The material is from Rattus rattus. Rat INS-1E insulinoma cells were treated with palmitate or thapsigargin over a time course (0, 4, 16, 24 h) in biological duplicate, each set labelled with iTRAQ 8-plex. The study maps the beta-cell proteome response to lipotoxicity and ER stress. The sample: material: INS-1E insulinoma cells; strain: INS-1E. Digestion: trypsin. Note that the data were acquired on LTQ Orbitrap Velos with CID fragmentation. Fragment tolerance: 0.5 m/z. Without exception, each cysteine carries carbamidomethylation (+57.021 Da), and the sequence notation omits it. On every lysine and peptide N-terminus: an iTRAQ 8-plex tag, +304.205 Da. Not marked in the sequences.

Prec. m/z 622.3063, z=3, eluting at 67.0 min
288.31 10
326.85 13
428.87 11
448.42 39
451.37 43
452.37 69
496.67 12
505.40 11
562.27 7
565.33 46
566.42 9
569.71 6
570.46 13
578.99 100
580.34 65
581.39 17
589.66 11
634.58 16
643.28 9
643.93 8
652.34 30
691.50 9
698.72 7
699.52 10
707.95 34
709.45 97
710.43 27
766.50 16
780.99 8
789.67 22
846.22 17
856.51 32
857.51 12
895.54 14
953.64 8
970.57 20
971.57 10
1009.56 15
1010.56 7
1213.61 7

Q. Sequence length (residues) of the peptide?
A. 12 residues in total.

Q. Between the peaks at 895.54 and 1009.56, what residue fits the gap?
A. The two peaks differ by 114.02; this matches asparagine (N), residue mass 114.04.

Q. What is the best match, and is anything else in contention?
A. M[Oxidation]LSNENFEEYLR
Confidence in the match: 0.99

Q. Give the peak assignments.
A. 288.31 is y2+; 451.37 is y3+; 580.34 is y4+; 709.45 is y5+; 856.51 is y6+; 428.87 is y6++; 970.57 is y7+; 1213.61 is y9+; 452.37 is b1+; 565.33 is b2+; 652.34 is b3+; 326.85 is b3++; 766.50 is b4+; 895.54 is b5+; 448.42 is b5++; 1009.56 is b6+; 505.40 is b6++; 578.99 is b7++; 643.28 is b8++; 789.67 is b10++; 846.22 is b11++; 562.27 is y4-H2O+; 691.50 is y5-H2O+; 569.71 is b7-H2O++; 634.58 is b8-H2O++ or b3-H2O+; 566.42 is b2+ iso1; 581.39 is y4+ iso1; 710.43 is y5+ iso1; 857.51 is y6+ iso1; 971.57 is y7+ iso1; 1010.56 is b6+ iso1

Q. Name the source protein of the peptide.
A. Retinol-binding protein 1 (Rbp1, P02696, Rattus norvegicus), residues 11 to 22.

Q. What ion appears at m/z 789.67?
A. The annotation at m/z 789.67 is b10++, which stands for the first 10 residues (MLSNENFEEY), charge 2+.

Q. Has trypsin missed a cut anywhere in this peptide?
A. Count: 0.

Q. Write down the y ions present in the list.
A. y2, y3, y4, y5, y6, y7 and y9.